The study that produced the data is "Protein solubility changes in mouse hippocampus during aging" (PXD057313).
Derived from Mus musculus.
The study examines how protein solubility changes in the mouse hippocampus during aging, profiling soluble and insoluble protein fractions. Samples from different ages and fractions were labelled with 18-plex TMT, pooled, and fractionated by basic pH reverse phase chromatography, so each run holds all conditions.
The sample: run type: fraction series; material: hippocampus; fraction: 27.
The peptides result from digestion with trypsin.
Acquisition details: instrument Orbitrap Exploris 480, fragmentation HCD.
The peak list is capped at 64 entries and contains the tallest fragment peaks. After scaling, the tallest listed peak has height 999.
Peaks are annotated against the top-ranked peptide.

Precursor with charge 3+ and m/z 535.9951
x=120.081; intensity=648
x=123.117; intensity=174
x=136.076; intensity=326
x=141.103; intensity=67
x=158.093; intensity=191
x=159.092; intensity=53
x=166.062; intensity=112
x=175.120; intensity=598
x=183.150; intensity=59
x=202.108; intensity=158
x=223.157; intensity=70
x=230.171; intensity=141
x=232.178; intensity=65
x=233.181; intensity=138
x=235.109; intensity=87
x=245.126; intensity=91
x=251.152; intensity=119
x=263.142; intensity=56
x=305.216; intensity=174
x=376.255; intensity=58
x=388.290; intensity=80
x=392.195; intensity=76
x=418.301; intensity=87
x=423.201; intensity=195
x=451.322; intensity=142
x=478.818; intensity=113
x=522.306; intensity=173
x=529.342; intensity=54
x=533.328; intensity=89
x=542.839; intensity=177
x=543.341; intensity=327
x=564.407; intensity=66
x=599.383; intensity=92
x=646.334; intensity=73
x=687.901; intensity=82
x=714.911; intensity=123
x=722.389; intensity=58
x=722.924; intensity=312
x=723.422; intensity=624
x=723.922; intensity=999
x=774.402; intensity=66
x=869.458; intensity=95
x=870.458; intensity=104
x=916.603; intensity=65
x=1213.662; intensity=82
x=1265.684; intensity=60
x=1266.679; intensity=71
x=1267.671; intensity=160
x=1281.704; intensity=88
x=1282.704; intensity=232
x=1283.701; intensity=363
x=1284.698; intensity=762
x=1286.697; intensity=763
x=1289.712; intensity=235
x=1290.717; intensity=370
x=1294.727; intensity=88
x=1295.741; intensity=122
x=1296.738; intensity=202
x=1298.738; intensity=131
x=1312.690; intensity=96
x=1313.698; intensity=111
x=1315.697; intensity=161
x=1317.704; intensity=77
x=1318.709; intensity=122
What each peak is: y1 +R at 175.12, y4 +LFS at 522.31, y6 +AE at 722.39, y7 +F at 869.46, b4++ at 542.84, b5++ +L at 599.38, y1-NH3 at 158.09, y2-NH3 at 245.13, y3-NH3 at 392.20, imm F at 120.08, cleaved tag at 305.22, y7 isotope at 870.46
Possible identities: {"[TMTpro]-K[TMTpro]FAELFSR": "confident, 99%"}
Elemental formula: C63[13C]14H122N14[15N]4O18; Precursor error: +6.2 ppm; Matched intensity: 21%; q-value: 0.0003; Precursor neutral mass: 1604.963 Da; Residues whose order the peaks leave open: A3-E4, F6-S7